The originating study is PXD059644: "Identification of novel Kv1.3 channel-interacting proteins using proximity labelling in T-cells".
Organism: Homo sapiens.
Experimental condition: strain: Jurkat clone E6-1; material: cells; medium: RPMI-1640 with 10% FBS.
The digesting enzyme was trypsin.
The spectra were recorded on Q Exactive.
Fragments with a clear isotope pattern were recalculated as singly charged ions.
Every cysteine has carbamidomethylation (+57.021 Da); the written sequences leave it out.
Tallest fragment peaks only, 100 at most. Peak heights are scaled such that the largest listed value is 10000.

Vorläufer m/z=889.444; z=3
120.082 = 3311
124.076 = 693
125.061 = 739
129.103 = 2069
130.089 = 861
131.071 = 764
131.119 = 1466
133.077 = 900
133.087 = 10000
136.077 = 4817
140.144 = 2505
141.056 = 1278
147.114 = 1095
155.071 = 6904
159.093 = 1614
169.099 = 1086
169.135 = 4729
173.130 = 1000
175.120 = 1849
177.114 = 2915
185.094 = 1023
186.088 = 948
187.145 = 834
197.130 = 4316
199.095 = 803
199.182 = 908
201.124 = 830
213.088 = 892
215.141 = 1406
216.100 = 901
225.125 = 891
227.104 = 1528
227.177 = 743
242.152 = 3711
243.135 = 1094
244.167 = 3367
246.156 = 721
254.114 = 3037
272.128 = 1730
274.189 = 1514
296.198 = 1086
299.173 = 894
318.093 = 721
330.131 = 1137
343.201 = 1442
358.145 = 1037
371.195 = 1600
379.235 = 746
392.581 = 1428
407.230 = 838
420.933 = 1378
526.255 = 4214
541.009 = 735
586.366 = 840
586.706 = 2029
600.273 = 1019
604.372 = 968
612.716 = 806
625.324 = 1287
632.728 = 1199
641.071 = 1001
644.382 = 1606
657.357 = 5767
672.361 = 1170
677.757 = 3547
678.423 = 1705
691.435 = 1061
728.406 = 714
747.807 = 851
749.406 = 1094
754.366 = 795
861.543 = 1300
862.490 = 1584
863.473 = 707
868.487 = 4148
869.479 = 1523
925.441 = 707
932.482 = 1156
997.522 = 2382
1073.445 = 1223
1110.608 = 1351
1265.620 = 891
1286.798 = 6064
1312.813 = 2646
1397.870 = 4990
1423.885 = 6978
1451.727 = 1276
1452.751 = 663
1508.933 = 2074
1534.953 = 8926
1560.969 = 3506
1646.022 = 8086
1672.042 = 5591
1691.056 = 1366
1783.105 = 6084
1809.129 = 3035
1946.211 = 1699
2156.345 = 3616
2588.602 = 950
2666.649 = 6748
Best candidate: SSPVPEMLEESQELLEPVVDDVPK
How sure: highly likely
Modifications: none | Chemical formula: C116H188N26O43S | Calculated mass: 2665.3044 Da | Explained intensity: 11% | Neutral mass: 2665.310 Da | Stretches of unproven order: S1-P3, P5-L14, P17-V18, V19-V22
Peaks accounted for:
| m/z | ion |
|---|---|
| 868.487 | y8 |
| 244.167 | y2 |
| 254.114 | b3-H2O |
| 997.522 | y9 |
| 129.103 | y1-H2O |
| 272.128 | b3 |
| 371.195 | b4 |
| 343.201 | a4 |
| 1110.608 | y10 |
| 672.361 | y6 |
| 147.114 | y1 |
| 130.089 | y1-NH3 |